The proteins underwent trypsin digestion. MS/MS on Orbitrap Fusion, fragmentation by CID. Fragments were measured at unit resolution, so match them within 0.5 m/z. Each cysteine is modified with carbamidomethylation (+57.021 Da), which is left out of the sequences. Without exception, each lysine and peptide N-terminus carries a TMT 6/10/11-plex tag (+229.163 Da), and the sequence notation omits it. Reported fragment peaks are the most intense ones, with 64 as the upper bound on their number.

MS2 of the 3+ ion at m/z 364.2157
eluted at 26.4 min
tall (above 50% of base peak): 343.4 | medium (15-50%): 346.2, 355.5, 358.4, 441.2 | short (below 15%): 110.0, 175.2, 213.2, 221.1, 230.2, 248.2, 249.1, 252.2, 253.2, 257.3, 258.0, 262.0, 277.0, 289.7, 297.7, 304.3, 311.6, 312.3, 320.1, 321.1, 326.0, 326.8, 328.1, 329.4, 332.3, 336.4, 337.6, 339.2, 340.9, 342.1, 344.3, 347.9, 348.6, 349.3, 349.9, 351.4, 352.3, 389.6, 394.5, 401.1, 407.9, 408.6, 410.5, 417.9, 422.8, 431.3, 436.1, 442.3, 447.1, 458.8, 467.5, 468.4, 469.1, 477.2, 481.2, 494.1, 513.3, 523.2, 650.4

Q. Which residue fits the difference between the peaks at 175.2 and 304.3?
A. Subtraction gives 129.1, which matches the residue mass of glutamate (E) (129.0).

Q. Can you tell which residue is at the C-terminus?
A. It is arginine (R).

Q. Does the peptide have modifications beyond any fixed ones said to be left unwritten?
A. No, none to report.

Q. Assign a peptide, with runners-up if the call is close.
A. LVAHHER, very likely, 95%

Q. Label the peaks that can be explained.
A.
110.0	imm. H
175.2	y1
221.1	y3 2+
304.3	y2
343.4	b1
358.4	p-H2O 3+
441.2	y3
513.3	b3
650.4	b4

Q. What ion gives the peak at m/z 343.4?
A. m/z: 343.4 | Ion: b1 | Description: the first residue (L), charge 1+